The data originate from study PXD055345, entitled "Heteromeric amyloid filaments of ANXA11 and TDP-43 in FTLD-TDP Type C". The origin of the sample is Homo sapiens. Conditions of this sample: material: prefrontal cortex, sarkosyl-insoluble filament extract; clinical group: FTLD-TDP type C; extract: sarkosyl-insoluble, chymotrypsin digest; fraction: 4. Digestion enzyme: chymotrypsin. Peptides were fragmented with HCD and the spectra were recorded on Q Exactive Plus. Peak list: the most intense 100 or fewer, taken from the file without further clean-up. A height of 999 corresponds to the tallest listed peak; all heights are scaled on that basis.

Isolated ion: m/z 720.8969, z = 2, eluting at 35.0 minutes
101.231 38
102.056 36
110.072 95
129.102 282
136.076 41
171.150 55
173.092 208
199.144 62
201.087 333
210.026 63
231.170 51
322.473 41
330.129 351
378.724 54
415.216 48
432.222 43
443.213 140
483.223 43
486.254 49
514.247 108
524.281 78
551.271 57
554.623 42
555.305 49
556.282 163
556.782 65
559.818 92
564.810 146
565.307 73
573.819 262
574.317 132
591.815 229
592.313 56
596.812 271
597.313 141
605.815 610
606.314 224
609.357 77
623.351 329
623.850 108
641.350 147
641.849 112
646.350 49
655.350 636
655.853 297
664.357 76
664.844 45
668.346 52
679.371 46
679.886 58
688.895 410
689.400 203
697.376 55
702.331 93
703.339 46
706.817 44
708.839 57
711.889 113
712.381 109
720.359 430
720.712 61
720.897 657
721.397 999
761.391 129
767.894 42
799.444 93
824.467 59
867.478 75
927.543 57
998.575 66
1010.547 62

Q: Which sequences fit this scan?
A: AEELAKHGM(+15.99)KVVL (0.99)

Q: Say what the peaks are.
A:
102.06 → immonium E
110.07 → immonium H
171.15 → int(VV-CO)
173.09 → a2
199.14 → int(VV)
201.09 → b2
231.17 → y2
330.13 → b3
415.22 → a4
443.21 → b4
486.25 → a5
514.25 → b5
556.28 → b10++
556.78 → b10++ iso1
596.81 → b11-H2O++
597.31 → b11-H2O++ iso1
605.82 → b11++
606.31 → b11++ iso1
646.35 → b12-H2O++
655.35 → b12++
655.85 → b12++ iso1
688.90 → p-CH4SO++
689.40 → p-CH4SO++ iso1
711.89 → p-H2O++
712.38 → p-NH3++
720.90 → p++
721.40 → p++ iso1
761.39 → b7-H2O
799.44 → y7
927.54 → y8
998.58 → y9

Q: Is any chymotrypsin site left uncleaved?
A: After L4; 1 in total.